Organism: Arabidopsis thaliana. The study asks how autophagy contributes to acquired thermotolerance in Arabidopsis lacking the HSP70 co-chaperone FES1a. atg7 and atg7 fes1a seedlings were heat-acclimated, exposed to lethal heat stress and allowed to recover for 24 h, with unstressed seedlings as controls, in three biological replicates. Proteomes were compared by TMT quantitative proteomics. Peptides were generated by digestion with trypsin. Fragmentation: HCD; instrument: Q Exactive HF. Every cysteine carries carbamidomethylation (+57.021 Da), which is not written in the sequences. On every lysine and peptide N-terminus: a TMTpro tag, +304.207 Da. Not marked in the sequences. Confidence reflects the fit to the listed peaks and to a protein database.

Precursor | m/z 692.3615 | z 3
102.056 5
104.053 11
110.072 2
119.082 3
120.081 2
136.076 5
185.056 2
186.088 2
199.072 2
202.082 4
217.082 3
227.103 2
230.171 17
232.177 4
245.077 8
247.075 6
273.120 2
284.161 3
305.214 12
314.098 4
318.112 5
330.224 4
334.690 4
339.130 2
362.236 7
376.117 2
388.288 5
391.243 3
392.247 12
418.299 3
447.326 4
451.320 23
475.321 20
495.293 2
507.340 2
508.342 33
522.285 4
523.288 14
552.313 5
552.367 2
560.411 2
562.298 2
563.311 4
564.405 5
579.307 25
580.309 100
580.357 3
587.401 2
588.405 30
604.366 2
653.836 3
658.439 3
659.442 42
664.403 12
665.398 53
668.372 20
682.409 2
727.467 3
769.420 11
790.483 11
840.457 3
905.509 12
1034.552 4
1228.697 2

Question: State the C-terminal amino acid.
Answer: Lysine, symbol K.

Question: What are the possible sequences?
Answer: GILAMDESNATCGK
Confidence: very high, 99%
Other candidates: none

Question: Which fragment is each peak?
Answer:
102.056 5 imm E
104.053 11 imm M
110.072 2 unknown
119.082 3 unknown
120.081 2 unknown
136.076 5 unknown
185.056 2 unknown
186.088 2 unknown
199.072 2 unknown
202.082 4 unknown
217.082 3 unknown
227.103 2 unknown
230.171 17 unknown
232.177 4 unknown
245.077 8 unknown
247.075 6 unknown
273.120 2 internal SNA
284.161 3 unknown
305.214 12 tag ion
314.098 4 unknown
318.112 5 internal AMD
330.224 4 unknown
334.690 4 y3^2
339.130 2 unknown
362.236 7 b1
376.117 2 internal MDE
388.288 5 unknown
391.243 3 unknown
392.247 12 unknown
418.299 3 unknown
447.326 4 a2
451.320 23 y1
475.321 20 b2
495.293 2 unknown
507.340 2 unknown
508.342 33 y2
522.285 4 unknown
523.288 14 unknown
552.313 5 unknown
552.367 2 unknown
560.411 2 a3
562.298 2 unknown
563.311 4 unknown
564.405 5 unknown
579.307 25 unknown
580.309 100 unknown
580.357 3 unknown
587.401 2 unknown
588.405 30 b3
604.366 2 unknown
653.836 3 unknown
658.439 3 unknown
659.442 42 b4
664.403 12 unknown
665.398 53 unknown
668.372 20 y3
682.409 2 unknown
727.467 3 unknown
769.420 11 y4
790.483 11 b5
840.457 3 y5
905.509 12 b6
1034.552 4 b7
1228.697 2 unknown